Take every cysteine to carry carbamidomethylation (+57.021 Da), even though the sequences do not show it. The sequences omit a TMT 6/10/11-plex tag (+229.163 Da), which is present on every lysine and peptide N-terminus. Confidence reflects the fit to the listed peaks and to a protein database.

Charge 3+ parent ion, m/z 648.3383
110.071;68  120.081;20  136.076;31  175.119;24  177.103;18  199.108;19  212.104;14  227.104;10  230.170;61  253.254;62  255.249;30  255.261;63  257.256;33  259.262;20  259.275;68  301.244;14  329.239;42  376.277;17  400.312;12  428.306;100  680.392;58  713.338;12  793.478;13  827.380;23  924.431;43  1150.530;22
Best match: VVHDLPEPNYNNFR 0.99
Monoisotopic mass: 1941.9900 Da | Matched intensity: 65% | Bond coverage: 8 of 13 | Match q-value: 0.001 | Organism: Mytilus galloprovincialis | Measured neutral mass: 1941.993 Da | Order not shown by the fragments: H3-D4, P6-E7, Y10-F13
Labelled peaks: 428.306 b2, 110.071 imm. H, 230.170 tag ion, 680.392 b4, 924.431 y7, 329.239 b1, 136.076 imm. Y, 175.119 y1, 827.380 y6, 1150.530 y9, 120.081 imm. F, 199.108 int(PE-CO), 301.244 a1, 212.104 int(PN), 793.478 b5, 713.338 y5, 400.312 a2, 227.104 int(PE)

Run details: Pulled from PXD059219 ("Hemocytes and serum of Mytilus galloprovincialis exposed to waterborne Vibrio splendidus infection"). organism=Mytilus galloprovincialis. Sample conditions: run type: fraction series; material: hemocytes; tmt mix: 5 control and 5 Vibrio splendidus infected pools; fraction: high pH fraction 4. Peptides were produced with trypsin as the protease. These spectra were measured on LTQ Orbitrap Elite.